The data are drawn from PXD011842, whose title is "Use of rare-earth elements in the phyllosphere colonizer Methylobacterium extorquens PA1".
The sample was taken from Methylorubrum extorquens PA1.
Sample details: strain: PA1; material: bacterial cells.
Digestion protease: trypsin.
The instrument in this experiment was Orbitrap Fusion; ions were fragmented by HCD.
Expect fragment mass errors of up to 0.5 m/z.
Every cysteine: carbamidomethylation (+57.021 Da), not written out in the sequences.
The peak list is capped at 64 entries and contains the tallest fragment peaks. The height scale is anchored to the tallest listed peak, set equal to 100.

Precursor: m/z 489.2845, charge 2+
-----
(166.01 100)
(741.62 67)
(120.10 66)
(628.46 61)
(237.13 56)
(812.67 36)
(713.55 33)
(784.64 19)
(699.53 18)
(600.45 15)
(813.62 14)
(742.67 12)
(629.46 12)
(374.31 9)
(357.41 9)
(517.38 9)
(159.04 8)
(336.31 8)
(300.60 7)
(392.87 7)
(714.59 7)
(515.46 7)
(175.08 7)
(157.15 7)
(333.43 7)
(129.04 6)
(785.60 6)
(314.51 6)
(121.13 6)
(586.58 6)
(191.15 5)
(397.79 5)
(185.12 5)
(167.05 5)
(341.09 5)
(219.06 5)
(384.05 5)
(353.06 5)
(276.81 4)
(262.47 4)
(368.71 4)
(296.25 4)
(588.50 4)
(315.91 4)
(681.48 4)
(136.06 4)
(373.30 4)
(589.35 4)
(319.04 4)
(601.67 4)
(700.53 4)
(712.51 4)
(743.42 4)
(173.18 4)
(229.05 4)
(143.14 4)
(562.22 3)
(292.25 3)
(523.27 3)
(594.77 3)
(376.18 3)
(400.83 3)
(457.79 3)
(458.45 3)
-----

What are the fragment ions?
166.01 y1 +F
237.13 y2 +A
458.45 b4
515.46 b5 +G
628.46 b6 +L
741.62 b7 +L
812.67 b8 +A
600.45 a6
784.64 a8
120.10 immonium F
629.46 b6 isotope
742.67 b7 isotope
813.62 b8 isotope

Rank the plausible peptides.
LRGMGLLAF (prob. 0.98)

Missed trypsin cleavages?
Missed cleavage count: 1; located after R2.

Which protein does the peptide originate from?
Nucleoside triphosphate pyrophosphatase (maf, A0AAX3WJJ6), residues 196 to 204 (shared; other genes: 2).

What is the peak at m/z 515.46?
The ion observed at m/z 515.46 is b5. It represents the first 5 residues (LRGMG), charge 1+.

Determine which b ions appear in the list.
b4, b5, b6, b7 and b8.